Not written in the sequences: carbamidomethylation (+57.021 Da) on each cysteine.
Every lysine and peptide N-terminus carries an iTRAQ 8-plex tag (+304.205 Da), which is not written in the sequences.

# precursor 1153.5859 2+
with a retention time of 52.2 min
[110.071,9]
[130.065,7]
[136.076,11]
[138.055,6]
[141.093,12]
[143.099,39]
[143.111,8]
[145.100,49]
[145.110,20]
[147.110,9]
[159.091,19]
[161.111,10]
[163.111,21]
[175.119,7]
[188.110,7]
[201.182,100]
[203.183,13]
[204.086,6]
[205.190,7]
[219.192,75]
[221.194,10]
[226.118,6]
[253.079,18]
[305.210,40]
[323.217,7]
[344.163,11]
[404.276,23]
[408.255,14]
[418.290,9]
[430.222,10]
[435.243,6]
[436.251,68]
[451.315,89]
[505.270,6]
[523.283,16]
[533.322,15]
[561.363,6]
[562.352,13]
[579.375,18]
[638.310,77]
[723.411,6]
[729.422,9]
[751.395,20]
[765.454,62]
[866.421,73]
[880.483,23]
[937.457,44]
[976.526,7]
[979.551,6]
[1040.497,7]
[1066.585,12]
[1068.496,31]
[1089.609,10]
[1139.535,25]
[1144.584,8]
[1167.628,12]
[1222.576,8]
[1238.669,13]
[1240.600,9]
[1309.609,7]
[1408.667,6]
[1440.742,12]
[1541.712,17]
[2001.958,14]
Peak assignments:
- 451.32: y1 +K
- 579.38: y2 +Q
- 765.45: y3 +W
- 880.48: y4 +D
- 979.55: y5 +V
- 1066.59: y6 +S
- 1167.63: y7 +T
- 1238.67: y8 +A
- 1440.74: y10 +AM
- 436.25: b1 +M
- 523.28: b2 +S
- 638.31: b3 +D
- 751.40: b4 +L
- 866.42: b5 +D
- 937.46: b6 +A
- 1068.50: b7 +M
- 1139.54: b8 +A
- 1541.71: b12
- 561.36: y2-H2O
- 562.35: y2-NH3
- 505.27: b2-H2O
- 1222.58: b9-H2O
- 1309.61: b10-H2O
- 1408.67: b11-H2O
- 408.26: a1
- 1040.50: a7
- 1144.58: parent-H2O^2
- 159.09: immonium W
- 305.21: intact tag
Peptide call: MSDLDAMATSVDWQK, 0.99
Molecular formula: C85[13C]14H160N24[15N]2O32S2 | Monoisotopic mass: 2305.1544 Da | Explained intensity: 56% | Bond coverage: 14 of 14 | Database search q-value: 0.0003 | Source protein: Putative beta-tubulin (C7M84_019241, A0A423SFE4) | Residues: 611-625

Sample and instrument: This sample is of Penaeus vannamei origin. Conditions of this sample: material: hepatopancreas; treatment: white spot syndrome virus infection; time: 12 h post infection. The proteins had been digested by trypsin. Instrument: Q Exactive HF.